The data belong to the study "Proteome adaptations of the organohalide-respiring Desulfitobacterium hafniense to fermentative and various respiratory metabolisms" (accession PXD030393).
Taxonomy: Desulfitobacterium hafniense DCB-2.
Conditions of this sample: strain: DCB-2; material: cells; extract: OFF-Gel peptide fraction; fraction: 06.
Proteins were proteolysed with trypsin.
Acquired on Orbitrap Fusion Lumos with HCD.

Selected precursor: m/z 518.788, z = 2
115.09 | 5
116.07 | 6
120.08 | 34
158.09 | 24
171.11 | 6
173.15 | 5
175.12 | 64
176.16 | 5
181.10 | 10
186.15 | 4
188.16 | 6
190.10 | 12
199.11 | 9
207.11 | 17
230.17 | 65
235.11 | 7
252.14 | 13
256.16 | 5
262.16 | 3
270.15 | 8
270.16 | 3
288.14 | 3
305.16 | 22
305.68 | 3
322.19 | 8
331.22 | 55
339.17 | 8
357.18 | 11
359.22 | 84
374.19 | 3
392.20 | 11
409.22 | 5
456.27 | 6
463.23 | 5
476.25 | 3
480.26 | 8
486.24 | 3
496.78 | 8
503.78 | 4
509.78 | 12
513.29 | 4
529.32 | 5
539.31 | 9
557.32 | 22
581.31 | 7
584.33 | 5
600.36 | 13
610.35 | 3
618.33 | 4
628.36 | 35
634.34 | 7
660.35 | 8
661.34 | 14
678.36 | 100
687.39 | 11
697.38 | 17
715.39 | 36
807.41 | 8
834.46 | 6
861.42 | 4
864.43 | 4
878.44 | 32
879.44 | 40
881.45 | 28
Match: (tmt)-EPTASFR
Conf.: 0.99
Elemental formula: C43[13C]4H74N11[15N]O14 | Theoretical neutral mass: 1035.5552 Da | Bond coverage: 6 of 6 | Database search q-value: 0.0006 | From protein: Pyruvate:ferredoxin oxidoreductase (Dhaf_0054, B8FY18) | Taxon: Desulfitobacterium hafniense
Matched peaks:
115.09 | 5 [?]
116.07 | 6 [?]
120.08 | 34 [imm F]
158.09 | 24 [y1-NH3]
171.11 | 6 [internal PT-CO]
173.15 | 5 [?]
175.12 | 64 [y1]
176.16 | 5 [?]
181.10 | 10 [internal PT-H2O]
186.15 | 4 [?]
188.16 | 6 [?]
190.10 | 12 [?]
199.11 | 9 [internal PT]
207.11 | 17 [internal SF-CO]
230.17 | 65 [whole tag]
235.11 | 7 [internal SF]
252.14 | 13 [internal PTA-H2O]
256.16 | 5 [?]
262.16 | 3 [?]
270.15 | 8 [internal PTA]
270.16 | 3 [?]
288.14 | 3 [?]
305.16 | 22 [y2-NH3]
305.68 | 3 [?]
322.19 | 8 [y2]
331.22 | 55 [a1]
339.17 | 8 [?]
357.18 | 11 [internal PTAS]
359.22 | 84 [b1]
374.19 | 3 [?]
392.20 | 11 [y3-NH3]
409.22 | 5 [y3]
456.27 | 6 [b2]
463.23 | 5 [y4-NH3]
476.25 | 3 [?]
480.26 | 8 [y4]
486.24 | 3 [?]
496.78 | 8 [?]
503.78 | 4 [?]
509.78 | 12 [precursor-H2O++]
513.29 | 4 [?]
529.32 | 5 [a3]
539.31 | 9 [b3-H2O]
557.32 | 22 [b3]
581.31 | 7 [y5]
584.33 | 5 [?]
600.36 | 13 [a4]
610.35 | 3 [b4-H2O]
618.33 | 4 [?]
628.36 | 35 [b4]
634.34 | 7 [?]
660.35 | 8 [y6-H2O]
661.34 | 14 [y6-NH3]
678.36 | 100 [y6]
687.39 | 11 [a5]
697.38 | 17 [b5-H2O]
715.39 | 36 [b5]
807.41 | 8 [?]
834.46 | 6 [?]
861.42 | 4 [?]
864.43 | 4 [?]
878.44 | 32 [?]
879.44 | 40 [?]
881.45 | 28 [?]